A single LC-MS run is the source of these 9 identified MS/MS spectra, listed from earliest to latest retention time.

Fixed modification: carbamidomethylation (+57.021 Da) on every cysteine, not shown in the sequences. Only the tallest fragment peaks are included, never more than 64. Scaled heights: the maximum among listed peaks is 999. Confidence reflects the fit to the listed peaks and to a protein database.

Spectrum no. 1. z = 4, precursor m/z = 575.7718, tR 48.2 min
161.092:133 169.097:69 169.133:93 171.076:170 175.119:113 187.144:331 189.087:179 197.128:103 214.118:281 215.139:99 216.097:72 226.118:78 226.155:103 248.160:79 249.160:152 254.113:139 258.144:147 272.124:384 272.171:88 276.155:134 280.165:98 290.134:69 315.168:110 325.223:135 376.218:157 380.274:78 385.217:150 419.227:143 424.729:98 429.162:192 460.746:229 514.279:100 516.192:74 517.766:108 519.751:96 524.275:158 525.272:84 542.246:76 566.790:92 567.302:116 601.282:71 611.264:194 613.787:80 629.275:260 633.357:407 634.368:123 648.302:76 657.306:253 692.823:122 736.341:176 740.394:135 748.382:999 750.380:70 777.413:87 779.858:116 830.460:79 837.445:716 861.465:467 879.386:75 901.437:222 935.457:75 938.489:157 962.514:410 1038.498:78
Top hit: LPSEDSLSSASTSHSENSVHTK [99%]
Modifications: none
Calculated mass: 2299.0564 Da
Explained intensity: 20%
Species: Mus musculus
Fragment annotation:
ion	m/z
y2	248.16
b3-H2O	280.17
y3	385.22
y9++	519.75
b5	542.25
a6	601.28
b6-H2O	611.26
y11++	613.79
b6	629.28
y12-H2O++	648.30
y12++	657.31
y13++	692.82
y14++	736.34
y15++	779.86
y8	901.44
y9	1038.50

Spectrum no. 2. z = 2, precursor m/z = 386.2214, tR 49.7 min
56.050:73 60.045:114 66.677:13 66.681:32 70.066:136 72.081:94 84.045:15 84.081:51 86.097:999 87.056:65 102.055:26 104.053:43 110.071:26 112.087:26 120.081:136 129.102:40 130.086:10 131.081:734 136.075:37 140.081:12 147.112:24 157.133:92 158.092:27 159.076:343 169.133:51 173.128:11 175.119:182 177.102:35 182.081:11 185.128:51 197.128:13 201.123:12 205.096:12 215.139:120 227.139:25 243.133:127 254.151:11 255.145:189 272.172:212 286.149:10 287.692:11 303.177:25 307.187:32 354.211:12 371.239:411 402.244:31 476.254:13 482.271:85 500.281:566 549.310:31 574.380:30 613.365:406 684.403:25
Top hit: SALEVPR [99%]
Modifications: none
Calculated mass: 770.4287 Da
Explained intensity: 77%
Species: Mus musculus
Fragment annotation:
ion	m/z
a1	60.05
immonium P	70.07
immonium V	72.08
immonium E-H2O	84.05
immonium L/I	86.10
immonium E	102.06
immonium R-NH3	112.09
a2	131.08
int. AL-CO	157.13
y1-NH3	158.09
b2	159.08
int. VP-CO	169.13
y1	175.12
int. AL	185.13
int. VP	197.13
int. LE-CO	215.14
int. LE	243.13
b3-H2O	254.15
y2-NH3	255.15
y2	272.17
y5++	307.19
y3-NH3	354.21
y3	371.24
y4-H2O	482.27
y5	613.37
y6	684.40

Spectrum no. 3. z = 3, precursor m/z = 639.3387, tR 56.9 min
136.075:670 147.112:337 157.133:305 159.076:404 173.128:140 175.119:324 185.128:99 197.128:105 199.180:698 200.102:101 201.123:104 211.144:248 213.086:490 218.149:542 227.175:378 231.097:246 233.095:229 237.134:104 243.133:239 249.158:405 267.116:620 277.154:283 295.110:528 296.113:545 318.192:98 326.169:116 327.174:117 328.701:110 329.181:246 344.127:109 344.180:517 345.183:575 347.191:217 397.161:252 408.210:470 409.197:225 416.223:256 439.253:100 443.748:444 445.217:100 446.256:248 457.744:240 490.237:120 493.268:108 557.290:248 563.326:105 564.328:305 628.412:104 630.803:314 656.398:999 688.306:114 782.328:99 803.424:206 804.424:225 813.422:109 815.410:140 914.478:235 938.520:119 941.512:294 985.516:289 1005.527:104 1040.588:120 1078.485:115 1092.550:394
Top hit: ILEAHHNVAQM[+15.9949]PLVEAK [99%]
Modifications: oxidation on M11
Calculated mass: 1914.9986 Da
Explained intensity: 36%
Species: Mus musculus
Fragment annotation:
ion	m/z
y1	147.11
a2	199.18
y2-NH3	201.12
y2	218.15
b2	227.18
y6++	328.70
y3-H2O	329.18
y3	347.19
b7++	408.21
int. PLVE	439.25
y4	446.26
b8++	457.74
b9++	493.27
b10++	557.29
b11++	630.80
y6	656.40
y7	803.42
b7	815.41
b8	914.48
y9-CH4SO	938.52
b9	985.52

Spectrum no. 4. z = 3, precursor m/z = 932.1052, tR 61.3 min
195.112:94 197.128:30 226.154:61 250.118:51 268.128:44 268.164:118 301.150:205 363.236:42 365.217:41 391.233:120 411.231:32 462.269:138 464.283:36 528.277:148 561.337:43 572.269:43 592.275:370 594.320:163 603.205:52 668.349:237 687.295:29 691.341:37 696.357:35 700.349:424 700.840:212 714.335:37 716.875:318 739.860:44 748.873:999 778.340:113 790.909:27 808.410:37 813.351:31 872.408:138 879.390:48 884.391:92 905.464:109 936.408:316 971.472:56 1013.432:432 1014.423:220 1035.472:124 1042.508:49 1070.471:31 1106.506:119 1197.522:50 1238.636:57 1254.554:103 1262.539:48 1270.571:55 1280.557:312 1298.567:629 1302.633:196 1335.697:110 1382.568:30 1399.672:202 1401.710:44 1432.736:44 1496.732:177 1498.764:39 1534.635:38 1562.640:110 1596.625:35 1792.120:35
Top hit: AGGPKPCSEEPSTPPPVAVGTGEPGGSM[+15.9949]K [90%]
Modifications: oxidation on M28
Calculated mass: 2793.2949 Da
Explained intensity: 77%
Species: Mus musculus
Fragment annotation:
ion	m/z
int. PP	195.11
int. PV	197.13
int. PK	226.15
int. PVA	268.16
int. PPVA	365.22
int. PPPV	391.23
b5	411.23
int. PPPVA	462.27
int. PPVAV	464.28
y6-CH4SO	528.28
int. PPPVAV	561.34
y6	592.28
int. PCSEE	603.21
y15-CH4SO++	668.35
y15-H2O++	691.34
y15++	700.35
y16-CH4SO++	716.88
y16-H2O++	739.86
y16++	748.87
y8	778.34
y10-CH4SO	872.41
y9	879.39
b9	884.39
y10	936.41
y11-CH4SO	971.47
b10	1013.43
y11	1035.47
y12-CH4SO	1042.51
y12	1106.51
b12	1197.52
y14-CH4SO	1238.64
a13	1270.57
b13-H2O	1280.56
b13	1298.57
y14	1302.63
y15	1399.67
y16-CH4SO	1432.74
y16	1496.73

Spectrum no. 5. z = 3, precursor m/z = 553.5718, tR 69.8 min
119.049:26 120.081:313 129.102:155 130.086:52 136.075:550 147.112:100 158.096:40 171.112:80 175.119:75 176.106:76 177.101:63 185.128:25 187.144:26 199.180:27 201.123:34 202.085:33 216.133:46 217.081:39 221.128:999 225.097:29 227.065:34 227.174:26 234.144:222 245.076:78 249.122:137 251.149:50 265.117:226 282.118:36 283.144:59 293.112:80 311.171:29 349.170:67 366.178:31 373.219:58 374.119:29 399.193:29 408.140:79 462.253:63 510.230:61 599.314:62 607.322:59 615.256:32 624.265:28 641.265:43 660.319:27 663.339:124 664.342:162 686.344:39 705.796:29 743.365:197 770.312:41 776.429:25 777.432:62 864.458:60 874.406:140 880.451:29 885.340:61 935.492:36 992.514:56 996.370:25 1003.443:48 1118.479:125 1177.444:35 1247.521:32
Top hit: TFYEDEMGSHLDSK [99%]
Modifications: none
Calculated mass: 1657.6930 Da
Explained intensity: 73%
Species: Mus musculus
Fragment annotation:
ion	m/z
immonium F	120.08
y1-H2O	129.10
y1-NH3	130.09
immonium Y	136.08
y1	147.11
y2-H2O	216.13
int. ED-CO	217.08
a2	221.13
int. SH	225.10
int. ED-H2O	227.07
y2	234.14
int. ED	245.08
b2	249.12
int. HL	251.15
int. YE-CO	265.12
int. GSH	282.12
int. YE	293.11
y3	349.17
int. HLD	366.18
int. EDE	374.12
int. YED	408.14
y4	462.25
y5	599.31
y11-H2O++	615.26
y11++	624.27
y6	686.34
y12++	705.80
y7	743.37
y13-H2O++	770.31
y8	874.41
y9	1003.44
y10	1118.48
y11	1247.52

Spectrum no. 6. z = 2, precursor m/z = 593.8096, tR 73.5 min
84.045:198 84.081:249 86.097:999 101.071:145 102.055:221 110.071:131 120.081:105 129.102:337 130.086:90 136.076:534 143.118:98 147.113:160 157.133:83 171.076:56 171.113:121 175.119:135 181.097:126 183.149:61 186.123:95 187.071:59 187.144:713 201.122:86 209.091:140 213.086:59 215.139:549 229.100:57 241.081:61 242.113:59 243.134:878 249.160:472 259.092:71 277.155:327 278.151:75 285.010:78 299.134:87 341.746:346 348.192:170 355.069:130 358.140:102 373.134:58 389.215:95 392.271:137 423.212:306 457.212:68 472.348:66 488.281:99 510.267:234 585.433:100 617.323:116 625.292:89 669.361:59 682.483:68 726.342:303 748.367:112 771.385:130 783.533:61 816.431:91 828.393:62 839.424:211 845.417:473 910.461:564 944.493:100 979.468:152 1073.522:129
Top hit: LEVPMEVNQK [99%]
Modifications: none
Calculated mass: 1185.6064 Da
Explained intensity: 44%
Species: Mus musculus
Fragment annotation:
ion	m/z
immonium E-H2O	84.05
immonium K-NH3	84.08
immonium L/I	86.10
immonium Q	101.07
immonium E	102.06
y1-H2O	129.10
y1-NH3	130.09
y1	147.11
a2	215.14
b2	243.13
int. PME	358.14
y3	389.22
y7++	423.21
int. EVPM	457.21
y4	488.28
y5	617.32
y6	748.37
y7-NH3	828.39
y7	845.42
y8	944.49
y9	1073.52

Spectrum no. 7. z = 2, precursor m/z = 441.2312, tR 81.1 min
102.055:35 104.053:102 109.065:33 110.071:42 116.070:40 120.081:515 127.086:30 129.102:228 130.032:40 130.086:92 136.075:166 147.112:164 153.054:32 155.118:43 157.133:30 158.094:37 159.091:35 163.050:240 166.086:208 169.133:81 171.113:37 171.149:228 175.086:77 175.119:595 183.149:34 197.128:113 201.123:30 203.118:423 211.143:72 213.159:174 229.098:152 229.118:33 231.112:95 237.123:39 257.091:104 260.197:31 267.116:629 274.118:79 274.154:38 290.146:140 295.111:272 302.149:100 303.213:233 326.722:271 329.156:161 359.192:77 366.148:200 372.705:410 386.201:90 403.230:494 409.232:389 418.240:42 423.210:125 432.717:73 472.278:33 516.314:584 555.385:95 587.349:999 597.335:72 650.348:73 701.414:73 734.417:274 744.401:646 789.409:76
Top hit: M[+15.9949]FAILDR [99%]
Modifications: oxidation on M1
Calculated mass: 880.4477 Da
Explained intensity: 51%
Species: Mus musculus
Fragment annotation:
ion	m/z
immonium M	104.05
immonium F	120.08
y1-NH3	158.09
y1	175.12
int. LD-CO	201.12
int. LD	229.12
b2-CH4SO	231.11
a2	267.12
y2	290.15
b2	295.11
b3-CH4SO	302.15
b3	366.15
y3-NH3	386.20
y3	403.23
precursor-CH4SO++	409.23
precursor-NH3++	432.72
y4	516.31
y5	587.35
y6	734.42

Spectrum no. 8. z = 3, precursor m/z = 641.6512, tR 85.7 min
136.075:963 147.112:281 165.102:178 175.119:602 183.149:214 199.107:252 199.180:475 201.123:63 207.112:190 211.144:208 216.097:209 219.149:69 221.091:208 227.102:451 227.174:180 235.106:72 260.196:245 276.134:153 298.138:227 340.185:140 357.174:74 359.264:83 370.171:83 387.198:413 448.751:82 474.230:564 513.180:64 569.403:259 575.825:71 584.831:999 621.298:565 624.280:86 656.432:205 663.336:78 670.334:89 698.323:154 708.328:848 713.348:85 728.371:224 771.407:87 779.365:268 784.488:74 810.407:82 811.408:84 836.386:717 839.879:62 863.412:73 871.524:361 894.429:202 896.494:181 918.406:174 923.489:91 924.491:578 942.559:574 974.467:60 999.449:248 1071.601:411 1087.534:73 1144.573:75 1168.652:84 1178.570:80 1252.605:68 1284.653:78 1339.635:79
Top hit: ILYGHSGPVYGASFSPDR [99%]
Modifications: none
Calculated mass: 1921.9323 Da
Explained intensity: 51%
Species: Mus musculus
Fragment annotation:
ion	m/z
immonium Y	136.08
y1	175.12
a2	199.18
int. SF-CO	207.11
int. GAS	216.10
int. YG	221.09
b2	227.17
int. SF	235.11
y3-NH3	370.17
y3	387.20
y4	474.23
y5	621.30
y6	708.33
b7	728.37
y7	779.37
y8	836.39
y16-H2O++	839.88
a9	896.49
b9	924.49
y9	999.45
b11	1144.57
y13	1339.64
Likely also present: LPEASQSPLVLK, charge 2, m/z 641.37; its peaks: y1 147.11, b2 211.14, y2 260.20, b3 340.19, y3 359.26, y5 569.40, y6 656.43, b7 713.35, y7 784.49, y8 871.52, y9 942.56, y10 1071.60, y11 1168.65

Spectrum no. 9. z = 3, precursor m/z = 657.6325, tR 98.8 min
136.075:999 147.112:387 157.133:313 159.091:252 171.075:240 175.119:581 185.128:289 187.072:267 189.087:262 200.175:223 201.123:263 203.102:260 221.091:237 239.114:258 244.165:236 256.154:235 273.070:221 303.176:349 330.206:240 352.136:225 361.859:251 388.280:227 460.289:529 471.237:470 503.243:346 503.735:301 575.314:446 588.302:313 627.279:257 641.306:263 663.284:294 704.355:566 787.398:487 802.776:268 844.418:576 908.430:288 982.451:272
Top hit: FGM[+15.9949]LDTIDGPGM[+15.9949]EDTALR [90%]
Modifications: oxidation on M3 and oxidation on M12
Calculated mass: 1969.8761 Da
Explained intensity: 38%
Fragment annotation:
ion	m/z
y1	175.12
b3	352.14
y4	460.29
y9-CH4SO++	471.24
y9++	503.24
y5	575.31
b6-H2O	663.28
y6	704.36
y7-CH4SO	787.40
y8-CH4SO	844.42
y8	908.43

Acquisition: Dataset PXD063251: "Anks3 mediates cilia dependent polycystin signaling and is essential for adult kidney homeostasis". Sample origin: Mus musculus. The sample: strain: Pkd1 flox/flox; Pax8rtTA; TetOCre; material: primary kidney cell culture; extract: anti-Anks3 immunoprecipitate, 75 kDa gel band. Proteolysis was carried out with trypsin. Instrument used: Q Exactive Plus.